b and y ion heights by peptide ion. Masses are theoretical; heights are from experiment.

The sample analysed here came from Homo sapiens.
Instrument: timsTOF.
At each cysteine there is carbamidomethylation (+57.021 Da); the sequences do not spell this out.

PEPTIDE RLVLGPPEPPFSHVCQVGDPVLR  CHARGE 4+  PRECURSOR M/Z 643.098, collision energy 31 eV
369.261	415	b3
482.345	513	b4
484.324	262	y4
539.366	786	b5
656.373	562	y6
755.441	175	y7
805.909	999	y14^2
854.435	672	y15^2
862.515	224	b8
883.500	197	y8
918.957	568	y16^2
967.483	322	y17^2

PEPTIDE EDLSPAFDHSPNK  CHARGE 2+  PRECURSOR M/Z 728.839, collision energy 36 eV
245.077	999	b2
358.161	425	b3
358.208	567	y3
445.193	404	b4
445.241	893	y4
582.299	418	y5
613.283	227	b6
844.395	369	y7
1012.485	545	y9
1099.517	347	y10

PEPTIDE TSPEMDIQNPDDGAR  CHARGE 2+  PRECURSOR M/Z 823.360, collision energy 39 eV
303.178	221	y3
415.182	279	b4
418.204	245	y4
533.231	288	y5
546.223	179	b5
630.284	999	y6
661.250	185	b6
744.327	524	y7
774.334	297	b7
872.386	351	y8
902.392	170	b8
985.470	212	y9
1016.435	233	b9
1100.497	127	y10
1231.537	88	y11
1360.580	33	y12

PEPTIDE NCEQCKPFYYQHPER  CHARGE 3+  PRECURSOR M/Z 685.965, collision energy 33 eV
401.214	999	y3
404.123	607	b3
538.273	670	y4
666.332	519	y5
682.841	948	y10^2
759.811	809	b11^2
826.886	114	y12^2
829.395	835	y6
891.407	847	y13^2
1390.555	632	b10

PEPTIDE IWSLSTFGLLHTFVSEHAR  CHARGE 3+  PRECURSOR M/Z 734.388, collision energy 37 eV
387.203	593	b3
542.270	697	y9^2
587.319	801	b5
599.290	562	y5
683.865	479	y12^2
688.366	489	b6
698.358	520	y6
757.399	531	y13^2
807.923	708	y14^2
845.426	416	y7
907.981	624	y16^2
946.474	333	y8
951.497	999	y17^2
1044.537	739	y18^2
1083.533	562	y9
1196.617	583	y10

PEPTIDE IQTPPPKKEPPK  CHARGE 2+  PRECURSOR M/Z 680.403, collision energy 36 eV
244.166	711	y2
341.218	213	y3
470.261	999	y4
537.303	388	b5
598.356	699	y5
890.546	310	b8
1019.588	38	b9
1116.641	388	b10
1118.657	122	y10
1246.715	88	y11

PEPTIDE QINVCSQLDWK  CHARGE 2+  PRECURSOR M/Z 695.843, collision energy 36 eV
242.150	777	b2
333.192	948	y2
448.219	589	y3
455.261	461	b4
561.303	598	y4
776.394	504	y6
936.424	999	y7
1035.493	410	y8
1149.536	341	y9

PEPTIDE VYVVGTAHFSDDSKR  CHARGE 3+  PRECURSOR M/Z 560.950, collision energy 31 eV
303.214	775	y2
390.246	705	y3
496.233	829	y8^2
505.273	256	y4
531.752	558	y9^2
582.276	581	y10^2
610.786	968	y11^2
620.300	999	y5
660.321	937	y12^2
707.332	829	y6
709.855	70	y13^2
791.386	736	y14^2
854.400	70	y7
991.459	852	y8
1062.496	713	y9
1163.544	271	y10
1220.565	287	y11
1319.634	364	y12

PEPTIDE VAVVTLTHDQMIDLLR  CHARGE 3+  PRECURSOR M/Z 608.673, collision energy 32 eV
516.314	557	y4
629.398	656	y5
677.861	366	y11^2
684.429	465	b7
728.385	999	y12^2
777.919	648	y13^2
827.453	435	y14^2
862.972	808	y15^2
888.497	259	y7
1003.524	259	y8
1140.583	282	y9
1241.631	808	y10